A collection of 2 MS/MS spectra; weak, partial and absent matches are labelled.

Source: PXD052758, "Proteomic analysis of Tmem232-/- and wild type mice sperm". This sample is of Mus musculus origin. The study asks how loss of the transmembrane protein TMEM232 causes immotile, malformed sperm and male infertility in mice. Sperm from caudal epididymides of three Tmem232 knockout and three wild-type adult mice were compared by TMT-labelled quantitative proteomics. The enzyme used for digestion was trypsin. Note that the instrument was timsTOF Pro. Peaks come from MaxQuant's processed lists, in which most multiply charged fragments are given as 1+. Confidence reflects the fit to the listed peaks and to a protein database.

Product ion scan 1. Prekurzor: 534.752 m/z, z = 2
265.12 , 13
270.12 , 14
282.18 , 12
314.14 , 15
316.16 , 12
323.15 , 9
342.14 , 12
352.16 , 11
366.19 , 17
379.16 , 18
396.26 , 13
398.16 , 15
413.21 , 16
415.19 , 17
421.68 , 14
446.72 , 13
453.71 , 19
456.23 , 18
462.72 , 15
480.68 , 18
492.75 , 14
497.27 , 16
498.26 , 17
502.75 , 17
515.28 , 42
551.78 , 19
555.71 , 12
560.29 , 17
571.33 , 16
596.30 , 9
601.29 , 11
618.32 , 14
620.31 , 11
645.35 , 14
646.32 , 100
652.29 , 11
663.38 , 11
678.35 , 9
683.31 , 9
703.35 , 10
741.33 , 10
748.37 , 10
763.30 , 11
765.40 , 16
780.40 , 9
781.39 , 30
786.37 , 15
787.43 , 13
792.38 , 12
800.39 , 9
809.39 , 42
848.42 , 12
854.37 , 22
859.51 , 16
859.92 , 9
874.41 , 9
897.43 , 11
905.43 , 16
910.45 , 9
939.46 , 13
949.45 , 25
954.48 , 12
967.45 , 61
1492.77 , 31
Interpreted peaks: no ion series assigned
Putative peptide: no peptide assigned

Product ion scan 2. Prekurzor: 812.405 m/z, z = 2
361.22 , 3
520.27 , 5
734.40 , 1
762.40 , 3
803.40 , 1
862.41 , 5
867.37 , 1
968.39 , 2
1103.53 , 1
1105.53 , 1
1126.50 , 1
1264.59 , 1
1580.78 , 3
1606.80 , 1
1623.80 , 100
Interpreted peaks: no ion series assigned
Putative peptide: no peptide assigned